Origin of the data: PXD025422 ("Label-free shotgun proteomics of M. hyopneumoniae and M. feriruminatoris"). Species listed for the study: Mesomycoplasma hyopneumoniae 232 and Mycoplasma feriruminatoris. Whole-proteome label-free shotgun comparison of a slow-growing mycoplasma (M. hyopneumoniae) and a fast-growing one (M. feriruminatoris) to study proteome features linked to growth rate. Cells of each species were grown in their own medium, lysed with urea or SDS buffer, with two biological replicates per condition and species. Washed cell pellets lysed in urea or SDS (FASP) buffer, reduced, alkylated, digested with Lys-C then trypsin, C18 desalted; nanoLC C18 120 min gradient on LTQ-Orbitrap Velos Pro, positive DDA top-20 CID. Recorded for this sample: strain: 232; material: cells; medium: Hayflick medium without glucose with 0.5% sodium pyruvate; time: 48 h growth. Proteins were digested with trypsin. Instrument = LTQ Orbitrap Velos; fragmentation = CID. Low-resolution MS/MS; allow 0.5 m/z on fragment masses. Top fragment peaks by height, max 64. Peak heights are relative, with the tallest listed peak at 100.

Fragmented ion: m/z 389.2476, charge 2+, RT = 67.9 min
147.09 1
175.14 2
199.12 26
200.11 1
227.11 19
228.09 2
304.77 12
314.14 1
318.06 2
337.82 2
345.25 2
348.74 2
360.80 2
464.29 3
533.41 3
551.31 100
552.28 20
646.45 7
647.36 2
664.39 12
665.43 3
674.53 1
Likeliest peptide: ILSGIFK, fairly confident, 85% or LIIGSFK, doubtful, 10%
Modified residues: none; Calculated monoisotopic mass: 776.4796 Da; Explained intensity: 86%; Cleavages seen: 4 of 6; From protein: Energy-coupling factor transporter ATP-binding protein EcfA1 (ecfA1, Q601T5); Position in protein: 49-55; Species: Mesomycoplasma hyopneumoniae; Residues whose order the peaks leave open: G4-F6
Peaks accounted for under the best match:
147.09 1 y1
175.14 2 unknown
199.12 26 a2
200.11 1 unknown
227.11 19 b2
228.09 2 unknown
304.77 12 unknown
314.14 1 unknown
318.06 2 unknown
337.82 2 unknown
345.25 2 unknown
348.74 2 unknown
360.80 2 unknown
464.29 3 y4
533.41 3 y5-H2O
551.31 100 y5
552.28 20 y5 iso1
646.45 7 y6-H2O
647.36 2 unknown
664.39 12 y6
665.43 3 y6 iso1
674.53 1 unknown